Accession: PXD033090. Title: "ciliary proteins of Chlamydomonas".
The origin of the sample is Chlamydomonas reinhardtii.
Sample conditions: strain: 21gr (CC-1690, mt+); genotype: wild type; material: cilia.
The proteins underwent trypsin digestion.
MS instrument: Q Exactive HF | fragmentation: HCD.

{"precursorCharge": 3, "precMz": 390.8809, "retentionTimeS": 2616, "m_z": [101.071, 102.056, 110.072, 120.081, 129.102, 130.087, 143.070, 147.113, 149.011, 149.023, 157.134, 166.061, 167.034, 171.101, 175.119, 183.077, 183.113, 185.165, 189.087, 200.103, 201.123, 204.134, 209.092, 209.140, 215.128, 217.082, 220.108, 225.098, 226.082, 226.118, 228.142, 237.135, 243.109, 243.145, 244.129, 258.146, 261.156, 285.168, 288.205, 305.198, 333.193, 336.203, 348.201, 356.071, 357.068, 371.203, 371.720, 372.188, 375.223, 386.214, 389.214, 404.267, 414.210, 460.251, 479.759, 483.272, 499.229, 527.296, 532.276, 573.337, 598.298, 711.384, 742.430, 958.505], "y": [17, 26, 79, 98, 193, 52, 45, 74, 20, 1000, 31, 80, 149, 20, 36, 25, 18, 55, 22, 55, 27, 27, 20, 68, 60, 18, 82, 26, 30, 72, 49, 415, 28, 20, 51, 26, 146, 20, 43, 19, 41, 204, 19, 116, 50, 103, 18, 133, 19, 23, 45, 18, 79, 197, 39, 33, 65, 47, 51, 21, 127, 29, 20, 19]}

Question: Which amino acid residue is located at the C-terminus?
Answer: K = lysine.

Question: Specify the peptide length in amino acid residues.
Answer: Length: 10 residues.

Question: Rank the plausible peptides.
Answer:
* VHVFDLAQNK [99%]

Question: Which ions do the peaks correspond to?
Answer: b2 at 237.14; b3 at 336.20; y4 at 460.25; y1-18 at 129.10; y2 at 261.16; y3-17 at 372.19; b5 at 598.30; y3-18 at 371.20; immonium F at 120.08; immonium H at 110.07; y1 at 147.11; a2 at 209.14; internal HVFD at 499.23; y1-17 at 130.09; y2-17 at 244.13; y3 at 389.21; b4 at 483.27; b6 at 711.38; y5 at 573.34; y2-18 at 243.15; immonium Q at 101.07